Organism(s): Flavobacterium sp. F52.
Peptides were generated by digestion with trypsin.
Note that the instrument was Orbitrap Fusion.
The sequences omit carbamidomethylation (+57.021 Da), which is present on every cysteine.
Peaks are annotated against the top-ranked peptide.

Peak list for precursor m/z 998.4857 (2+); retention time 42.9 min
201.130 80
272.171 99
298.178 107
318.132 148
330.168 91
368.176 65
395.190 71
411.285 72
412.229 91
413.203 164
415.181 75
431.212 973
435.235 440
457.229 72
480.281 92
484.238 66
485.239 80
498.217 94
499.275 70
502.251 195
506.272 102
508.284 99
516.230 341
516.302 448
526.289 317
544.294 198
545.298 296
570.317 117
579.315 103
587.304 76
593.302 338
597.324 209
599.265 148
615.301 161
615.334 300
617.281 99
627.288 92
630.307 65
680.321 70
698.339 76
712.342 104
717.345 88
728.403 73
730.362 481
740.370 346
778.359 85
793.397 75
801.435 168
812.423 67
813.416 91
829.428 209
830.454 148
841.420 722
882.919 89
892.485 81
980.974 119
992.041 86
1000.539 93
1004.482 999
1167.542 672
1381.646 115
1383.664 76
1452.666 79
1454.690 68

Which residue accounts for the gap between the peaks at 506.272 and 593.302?
A residue mass of 87.032, that of serine (S), matches the observed gap of 87.030.

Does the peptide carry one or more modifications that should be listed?
No, none to report.

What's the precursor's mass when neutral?
Neutral mass = 2 × (m/z − 1.00728) = 1994.957 Da.

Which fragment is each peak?
1004.482 [y8] | 431.212 [b4] | 841.420 [y7] | 1167.542 [y9] | 730.362 [b7] | 516.302 [a5] | 435.235 [y3] | 740.370 [y6] | 593.302 [y5] | 526.289 [b5-H2O] | 615.334 [b6] | 597.324 [b6-H2O] | 829.428 [b8] | 544.294 [b5] | 801.435 [a8] | 413.203 [b4-H2O] | 1381.646 [y11] | 298.178 [b3-H2O] | 712.342 [b7-H2O] | 506.272 [y4] | 272.171 [y2] | 330.168 [int TDL] | 1452.666 [y12] | 415.181 [int DLAD]

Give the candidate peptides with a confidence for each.
1. LTTDLADVYYTFSAYPR (prob. 0.99)

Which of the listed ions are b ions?
b4, b5, b6, b7 and b8.